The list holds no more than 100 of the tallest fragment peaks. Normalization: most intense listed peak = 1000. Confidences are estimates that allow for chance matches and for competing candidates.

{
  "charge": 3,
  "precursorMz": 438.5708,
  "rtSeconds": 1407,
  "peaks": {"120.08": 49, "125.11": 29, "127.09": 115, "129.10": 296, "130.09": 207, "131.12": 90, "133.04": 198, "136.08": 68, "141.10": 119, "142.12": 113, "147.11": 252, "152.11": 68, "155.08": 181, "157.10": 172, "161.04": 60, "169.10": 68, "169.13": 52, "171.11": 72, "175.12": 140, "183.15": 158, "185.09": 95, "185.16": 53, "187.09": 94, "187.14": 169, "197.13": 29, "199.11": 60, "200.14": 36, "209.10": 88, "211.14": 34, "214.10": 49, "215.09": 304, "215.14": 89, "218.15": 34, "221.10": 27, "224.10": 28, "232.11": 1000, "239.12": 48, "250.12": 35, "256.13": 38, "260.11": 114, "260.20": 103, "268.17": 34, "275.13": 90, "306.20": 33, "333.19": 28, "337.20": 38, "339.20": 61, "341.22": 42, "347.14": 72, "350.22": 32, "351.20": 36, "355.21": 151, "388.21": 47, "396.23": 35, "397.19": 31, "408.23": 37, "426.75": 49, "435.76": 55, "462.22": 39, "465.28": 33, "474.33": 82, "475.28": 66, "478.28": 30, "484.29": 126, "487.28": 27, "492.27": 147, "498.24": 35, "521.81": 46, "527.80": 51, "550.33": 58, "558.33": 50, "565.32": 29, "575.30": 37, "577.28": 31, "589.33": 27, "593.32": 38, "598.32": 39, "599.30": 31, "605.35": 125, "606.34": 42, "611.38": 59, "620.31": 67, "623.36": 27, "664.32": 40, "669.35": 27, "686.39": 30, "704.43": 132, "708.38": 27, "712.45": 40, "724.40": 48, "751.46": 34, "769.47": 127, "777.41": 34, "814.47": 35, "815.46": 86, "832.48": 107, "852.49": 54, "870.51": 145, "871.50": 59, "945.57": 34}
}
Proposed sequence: C[+57.0215]VSPTGTHTLLK, probability 0.99
Monoisotopic mass: 1312.6809 Da
Matched intensity: 41%
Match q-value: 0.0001
Observed mass: 1312.691 Da
Assignments: 129.10 y1-H2O, 130.09 y1-NH3, 133.04 a1, 147.11 y1, 187.14 y3^2, 232.11 a2, 256.13 internal PTG, 260.11 b2, 260.20 y2, 306.20 y5^2, 347.14 b3, 426.75 y8-H2O^2, 435.76 y8^2, 462.22 b9-H2O^2, 474.33 y4, 475.28 y9-H2O^2, 484.29 y9^2, 527.80 y10^2, 575.30 b11-H2O^2, 712.45 y6, 751.46 y7-H2O, 769.47 y7, 852.49 y8-H2O, 870.51 y8

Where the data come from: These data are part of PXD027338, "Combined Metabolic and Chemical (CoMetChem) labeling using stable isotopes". Sample source (organism): Mus musculus. Experimental condition: strain: RAW 264.7; material: histones from macrophage cell nuclei; extract: acid extraction, chemical acetylation with 13C4,D6-acetic anhydride, tryptic digest; method: nano-LC-MS/MS, Orbitrap, DDA with inclusion list. For digestion, trypsin was used. Fragmentation method: HCD.